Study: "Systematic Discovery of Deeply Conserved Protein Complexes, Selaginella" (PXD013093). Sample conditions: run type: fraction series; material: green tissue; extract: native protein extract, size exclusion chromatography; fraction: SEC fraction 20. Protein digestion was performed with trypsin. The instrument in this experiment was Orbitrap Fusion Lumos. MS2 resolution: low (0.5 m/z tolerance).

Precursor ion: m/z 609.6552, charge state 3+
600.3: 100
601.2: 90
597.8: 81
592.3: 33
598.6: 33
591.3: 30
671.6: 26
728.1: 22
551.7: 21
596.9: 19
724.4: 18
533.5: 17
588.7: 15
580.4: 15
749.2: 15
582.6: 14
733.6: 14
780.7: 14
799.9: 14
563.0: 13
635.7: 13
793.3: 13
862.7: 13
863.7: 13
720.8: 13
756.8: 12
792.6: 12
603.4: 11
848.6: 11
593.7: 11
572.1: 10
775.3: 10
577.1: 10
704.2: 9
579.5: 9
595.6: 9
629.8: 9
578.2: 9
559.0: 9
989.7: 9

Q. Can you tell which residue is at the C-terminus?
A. K (lysine).

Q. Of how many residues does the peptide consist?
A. Residues: 18.

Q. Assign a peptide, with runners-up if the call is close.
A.
1. ENSGPLKPGVDSIEGTVK (0.99)

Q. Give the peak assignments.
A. y5 (533.5), y7 (733.6), y8 (848.6), y11(2+) (551.7), y14(2+) (720.8), y15(2+) (749.2), y16(2+) (792.6), b6 (598.6), b6-H2O (580.4)